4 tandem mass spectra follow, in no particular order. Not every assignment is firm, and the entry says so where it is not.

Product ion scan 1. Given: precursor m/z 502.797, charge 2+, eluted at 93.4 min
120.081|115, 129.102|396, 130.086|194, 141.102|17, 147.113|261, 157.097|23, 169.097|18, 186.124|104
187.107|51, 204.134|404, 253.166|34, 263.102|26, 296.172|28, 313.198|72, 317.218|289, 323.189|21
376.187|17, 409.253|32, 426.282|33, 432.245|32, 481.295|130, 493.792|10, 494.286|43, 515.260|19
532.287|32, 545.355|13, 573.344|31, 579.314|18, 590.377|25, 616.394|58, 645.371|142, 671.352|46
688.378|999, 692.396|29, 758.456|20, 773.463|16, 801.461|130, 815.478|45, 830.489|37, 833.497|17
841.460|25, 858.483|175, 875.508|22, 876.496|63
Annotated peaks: 120.08 = F immonium, 129.10 = a1, 130.09 = y1-NH3, 147.11 = y1, 157.10 = b1, 186.12 = y2-H2O, 187.11 = y2-NH3, 204.13 = y2, 263.10 = internal FD, 296.17 = b2-NH3, 313.20 = b2, 317.22 = y3, 376.19 = internal IFD, 409.25 = b3-NH3, 426.28 = b3, 432.25 = y4, 493.79 = parent-H2O++, 494.29 = parent-NH3++, 532.29 = internal RIFD, 579.31 = y5, 671.35 = b5-NH3, 688.38 = b5, 692.40 = y6, 773.46 = a6, 801.46 = b6, 830.49 = y7-H2O, 841.46 = b7-NH3, 858.48 = b7
Proposed sequence: [Carbamyl]-IRIFDLGK (0.90)

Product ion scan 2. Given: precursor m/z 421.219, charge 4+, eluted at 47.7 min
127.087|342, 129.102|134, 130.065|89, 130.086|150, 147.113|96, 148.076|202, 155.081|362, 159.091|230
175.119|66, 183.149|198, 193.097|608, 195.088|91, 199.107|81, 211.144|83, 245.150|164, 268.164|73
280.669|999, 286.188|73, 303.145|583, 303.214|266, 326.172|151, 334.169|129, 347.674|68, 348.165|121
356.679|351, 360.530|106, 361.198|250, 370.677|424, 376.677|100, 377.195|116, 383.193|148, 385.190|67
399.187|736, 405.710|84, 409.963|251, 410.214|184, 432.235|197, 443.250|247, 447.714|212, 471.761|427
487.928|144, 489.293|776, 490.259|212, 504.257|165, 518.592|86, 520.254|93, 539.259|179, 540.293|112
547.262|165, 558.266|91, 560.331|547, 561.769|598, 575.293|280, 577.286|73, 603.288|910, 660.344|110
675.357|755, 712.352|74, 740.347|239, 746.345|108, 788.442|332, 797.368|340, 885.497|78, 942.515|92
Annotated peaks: 127.09 = internal GP-CO, 129.10 = y1-H2O, 130.09 = y1-NH3, 147.11 = y1, 155.08 = internal GP, 159.09 = W immonium, 183.15 = internal PL-CO, 193.10 = a1, 195.09 = internal HG, 211.14 = internal PL, 245.15 = y3++, 268.16 = internal GPL, 280.67 = y4++, 286.19 = y2-NH3, 303.21 = y2, 326.17 = internal PLD, 360.53 = y9+++, 370.68 = b5++, 377.20 = b2, 383.19 = internal GPLD, 399.19 = b6++, 443.25 = y7++, 447.71 = b7++, 471.76 = y8++, 487.93 = y12+++, 489.29 = y3, 504.26 = b8++, 540.29 = y9++, 560.33 = y4, 561.77 = b9++, 575.29 = a4, 603.29 = b4, 675.36 = y5, 712.35 = a5, 740.35 = b5, 788.44 = y6, 797.37 = b6, 885.50 = y7, 942.52 = y8
Proposed sequence: [Carbamidomethyl]-YRPEHGPLDAWRK (0.85)

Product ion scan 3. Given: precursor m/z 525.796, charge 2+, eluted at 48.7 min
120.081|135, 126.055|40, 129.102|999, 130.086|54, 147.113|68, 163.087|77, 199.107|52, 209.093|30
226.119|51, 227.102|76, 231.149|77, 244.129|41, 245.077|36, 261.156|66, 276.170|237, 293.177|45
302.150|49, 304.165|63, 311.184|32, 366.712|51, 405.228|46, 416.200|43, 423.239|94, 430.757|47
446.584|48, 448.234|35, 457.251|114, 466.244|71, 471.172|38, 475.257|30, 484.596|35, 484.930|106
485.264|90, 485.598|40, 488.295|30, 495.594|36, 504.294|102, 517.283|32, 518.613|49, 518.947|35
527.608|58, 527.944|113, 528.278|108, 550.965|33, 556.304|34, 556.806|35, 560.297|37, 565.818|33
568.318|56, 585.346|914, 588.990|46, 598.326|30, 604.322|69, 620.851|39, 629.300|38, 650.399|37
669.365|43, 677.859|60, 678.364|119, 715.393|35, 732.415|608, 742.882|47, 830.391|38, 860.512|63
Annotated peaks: 120.08 = F immonium, 129.10 = y1-H2O, 130.09 = y1-NH3, 147.11 = y1, 163.09 = a1, 293.18 = y5++, 302.15 = b2-NH3, 311.18 = internal PGR, 366.71 = y6++, 430.76 = y7++, 448.23 = b3-H2O, 466.24 = b3, 488.30 = y4, 517.28 = parent-NH3++, 568.32 = y5-NH3, 585.35 = y5, 715.39 = y6-NH3, 732.42 = y6, 860.51 = y7
Proposed sequence: [Carbamyl]-FKFPGRQK (0.85)

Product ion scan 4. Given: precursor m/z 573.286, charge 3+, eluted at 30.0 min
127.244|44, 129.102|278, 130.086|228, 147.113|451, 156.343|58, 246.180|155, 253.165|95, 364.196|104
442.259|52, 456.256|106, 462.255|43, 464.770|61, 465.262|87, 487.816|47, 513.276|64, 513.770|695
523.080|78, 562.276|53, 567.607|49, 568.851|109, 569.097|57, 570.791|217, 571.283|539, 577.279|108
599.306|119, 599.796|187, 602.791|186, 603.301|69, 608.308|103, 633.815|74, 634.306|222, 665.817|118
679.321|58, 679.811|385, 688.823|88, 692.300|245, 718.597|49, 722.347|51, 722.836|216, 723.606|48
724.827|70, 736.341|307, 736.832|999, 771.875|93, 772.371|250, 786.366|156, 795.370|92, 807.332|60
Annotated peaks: 129.10 = y1-H2O, 130.09 = y1-NH3, 147.11 = y1, 246.18 = y2, 253.17 = b2-NH3, 364.20 = b6++, 456.26 = b8++, 513.77 = b9++, 562.28 = b10-H2O++, 567.61 = parent-NH3+++, 571.28 = b5, 577.28 = y5, 599.80 = b11++, 602.79 = y11++, 679.81 = b12++, 692.30 = y6, 724.83 = y13++, 736.83 = b13++, 786.37 = b14++, 807.33 = y7
Proposed sequence: LREDGRLAN[Deamidated]DGC[Carbamidomethyl]NVK (0.80) or LREDGRLANDGC[Carbamidomethyl]N[Deamidated]VK (0.05)
The peaks do not settle the modification site.

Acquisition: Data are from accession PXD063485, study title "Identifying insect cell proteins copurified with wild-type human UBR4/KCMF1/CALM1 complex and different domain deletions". The sample was obtained from Trichoplusia ni. Human UBR4/KCMF1/CALM1 E4 ubiquitin ligase complexes (wild type and deletions of the KCMF1 ZZ-DZB domain, the UBR4 BS2 domain or the UBR4 UBL domain) were purified from insect cells. LC-MS identified insect proteins that copurify with the complexes, looking for proteins lost on domain deletion. Digests with three proteases were used to map the native N-termini of the copurified proteins. Each run is a combined search result covering several complex variants. Sample details: strain: High Five cells; material: purified recombinant human UBR4/KCMF1/CALM1 complex with copurified insect proteins; extract: HisTrap affinity and size-exclusion purification. The proteins were cleaved with trypsin. Note that the data were acquired on Orbitrap Exploris 480 with HCD fragmentation.